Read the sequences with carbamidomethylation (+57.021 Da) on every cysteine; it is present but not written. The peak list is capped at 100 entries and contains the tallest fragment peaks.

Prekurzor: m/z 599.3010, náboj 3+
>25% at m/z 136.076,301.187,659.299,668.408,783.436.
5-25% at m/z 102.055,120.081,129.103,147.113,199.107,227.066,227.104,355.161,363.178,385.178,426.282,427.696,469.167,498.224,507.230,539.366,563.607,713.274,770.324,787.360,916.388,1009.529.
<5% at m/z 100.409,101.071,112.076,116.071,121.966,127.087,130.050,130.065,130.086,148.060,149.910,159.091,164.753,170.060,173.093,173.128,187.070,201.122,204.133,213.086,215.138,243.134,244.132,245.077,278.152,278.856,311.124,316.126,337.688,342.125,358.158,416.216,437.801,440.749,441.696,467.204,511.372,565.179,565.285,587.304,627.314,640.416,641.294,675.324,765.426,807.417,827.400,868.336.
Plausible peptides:
  RGVLLEDPEQGGEDPGK, secure
PTMs: none
Elemental formula: C75H122N22O29
Theoretical neutral mass: 1794.8748 Da
Error: +3.5 ppm
Explained intensity: 71%
From protein: Phosphatase and actin regulator 4 (PHACTR4, Q8IZ21)
Observed mass: 1794.881 Da
Order taken from the database: R1-L4, G11-E13
Interpreted peaks:
ion	m/z
imm(Q)	101.071
imm(E)	102.055
y(1)-H2O	129.103
y(1)-NH3	130.086
y(1)	147.113
int GE	187.070
int PE-CO	199.107
y(2)	204.133
int DP	213.086
int LE-CO	215.138
int ED-H2O	227.066
int PE	227.104
int LE	243.134
int ED	245.077
y(3)	301.187
int PEQ	355.161
int LED	358.158
y(8)-H2O^2	385.178
y(4)	416.216
b(4)	426.282
b(8)^2	440.749
y(10)-H2O^2	498.224
y(10)^2	507.230
a(5)	511.372
b(5)	539.366
a(6)	640.416
y(7)-H2O	641.294
y(7)	659.299
b(6)	668.408
b(7)-H2O	765.426
y(8)-NH3	770.324
b(7)	783.436
y(8)	787.360
b(9)	1009.529

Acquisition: Sampled organism(s): Homo sapiens. Conditions of this sample: material: colorectal tissue, microdissected cells (FFPE); clinical group: cancer. Cleaved with trypsin. Fragmented using HCD.